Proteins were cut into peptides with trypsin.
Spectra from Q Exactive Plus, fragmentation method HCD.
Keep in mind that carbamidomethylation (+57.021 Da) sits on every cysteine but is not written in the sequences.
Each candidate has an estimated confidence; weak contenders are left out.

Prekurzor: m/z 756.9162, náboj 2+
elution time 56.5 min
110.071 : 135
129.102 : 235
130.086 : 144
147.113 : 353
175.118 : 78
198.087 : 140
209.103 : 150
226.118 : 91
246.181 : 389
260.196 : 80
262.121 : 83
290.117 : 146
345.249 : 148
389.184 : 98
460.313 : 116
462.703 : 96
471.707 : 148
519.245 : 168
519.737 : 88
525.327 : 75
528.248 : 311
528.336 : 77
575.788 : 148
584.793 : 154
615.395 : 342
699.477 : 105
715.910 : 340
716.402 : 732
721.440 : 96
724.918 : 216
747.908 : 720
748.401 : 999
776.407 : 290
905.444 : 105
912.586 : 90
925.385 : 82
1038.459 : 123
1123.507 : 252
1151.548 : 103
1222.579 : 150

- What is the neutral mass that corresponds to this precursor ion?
  1511.818 Da, calculated as (m/z − 1.00728) × 2.

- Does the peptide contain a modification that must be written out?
  Yes. Present: oxidation on M2.

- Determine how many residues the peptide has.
  A total of 14 residues.

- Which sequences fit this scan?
  QM(ox)TSHNVGALLVVK, 0.99

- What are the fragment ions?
  110.071 immonium H, 129.102 y1-18, 130.086 y1-17, 147.113 y1, 246.181 y2, 345.249 y3, 462.703 b9-18^2+, 471.707 b9^2+, 519.245 b10-18^2+, 519.737 b10-17^2+, 525.327 y10^2+, 528.248 b10^2+, 575.788 b11-18^2+, 584.793 b11^2+, 699.477 y7, 724.918 p-64^2+, 747.908 p-18^2+, 748.401 p-17^2+, 912.586 y9, 925.385 b9-17, 1038.459 b10-17, 1151.548 b11-17